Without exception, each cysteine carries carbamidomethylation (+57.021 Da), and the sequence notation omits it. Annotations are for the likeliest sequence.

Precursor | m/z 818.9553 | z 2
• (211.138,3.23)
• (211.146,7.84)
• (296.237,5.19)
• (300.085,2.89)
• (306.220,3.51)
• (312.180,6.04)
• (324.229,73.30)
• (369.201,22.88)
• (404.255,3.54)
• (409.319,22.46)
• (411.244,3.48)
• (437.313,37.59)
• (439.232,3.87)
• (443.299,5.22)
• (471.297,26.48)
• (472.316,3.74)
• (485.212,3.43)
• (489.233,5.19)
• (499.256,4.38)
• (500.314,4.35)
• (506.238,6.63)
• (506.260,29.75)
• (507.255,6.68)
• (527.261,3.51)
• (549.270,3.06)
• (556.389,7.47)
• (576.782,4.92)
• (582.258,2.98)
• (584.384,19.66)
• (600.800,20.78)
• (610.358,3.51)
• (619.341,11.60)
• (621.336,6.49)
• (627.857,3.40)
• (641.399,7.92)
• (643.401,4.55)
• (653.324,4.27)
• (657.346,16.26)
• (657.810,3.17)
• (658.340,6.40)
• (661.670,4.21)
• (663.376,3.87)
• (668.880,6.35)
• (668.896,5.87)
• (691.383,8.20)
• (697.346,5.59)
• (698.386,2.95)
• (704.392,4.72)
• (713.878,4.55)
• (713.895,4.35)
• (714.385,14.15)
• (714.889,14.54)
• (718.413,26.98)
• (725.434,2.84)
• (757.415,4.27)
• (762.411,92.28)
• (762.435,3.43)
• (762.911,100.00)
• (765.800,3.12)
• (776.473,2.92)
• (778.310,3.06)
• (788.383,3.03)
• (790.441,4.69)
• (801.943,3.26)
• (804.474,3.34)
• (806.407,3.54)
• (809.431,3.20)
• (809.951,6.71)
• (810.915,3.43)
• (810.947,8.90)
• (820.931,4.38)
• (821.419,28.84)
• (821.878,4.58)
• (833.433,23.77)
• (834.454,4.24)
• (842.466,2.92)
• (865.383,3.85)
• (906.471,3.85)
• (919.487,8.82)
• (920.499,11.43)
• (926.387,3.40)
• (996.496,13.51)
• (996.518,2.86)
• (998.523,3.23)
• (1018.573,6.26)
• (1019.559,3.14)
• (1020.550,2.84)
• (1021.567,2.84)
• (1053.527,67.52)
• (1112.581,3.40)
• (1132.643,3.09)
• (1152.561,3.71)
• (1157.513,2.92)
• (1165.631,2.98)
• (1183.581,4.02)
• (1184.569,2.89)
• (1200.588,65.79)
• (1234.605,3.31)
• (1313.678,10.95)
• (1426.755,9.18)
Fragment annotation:
- b2, 211.146
- a3, 296.237
- b3-H2O, 306.220
- y2, 312.180
- b3, 324.229
- y3, 369.201
- a4, 409.319
- b4, 437.313
- int. PLIF, 471.297
- y4-NH3, 489.233
- y4, 506.260
- y9^2+, 527.261
- a5, 556.389
- b5, 584.384
- y10^2+, 600.800
- y5, 619.341
- b6, 641.399
- y11^2+, 657.346
- b12^2+, 663.376
- int. PLIFGY, 691.383
- y12^2+, 713.878
- y6, 718.413
- y13^2+, 762.411
- y13^2+ M+1, 762.911
- a7, 776.473
- b7, 804.474
- precursor-H2O^2+, 809.951
- y7, 833.433
- b8, 919.487
- y8, 996.496
- b9, 1018.573
- y9, 1053.527
- y10-NH3, 1183.581
- y10, 1200.588
- y11, 1313.678
- y12, 1426.755
Suggested sequence: IPLIFGYDVIHGHR
Certainty: secure
Lower-ranked matches: none found
Formula: C78H117N21O18 | Calculated monoisotopic mass: 1635.8885 Da | Matched intensity: 72% | Bonds covered: 12 of 13 | Observed mass: 1635.896 Da | Stretches of unproven order: H13-R14

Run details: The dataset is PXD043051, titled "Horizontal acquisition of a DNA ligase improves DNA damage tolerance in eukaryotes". This sample is of Adineta vaga origin. The protease here was trypsin. Acquired on timsTOF Pro.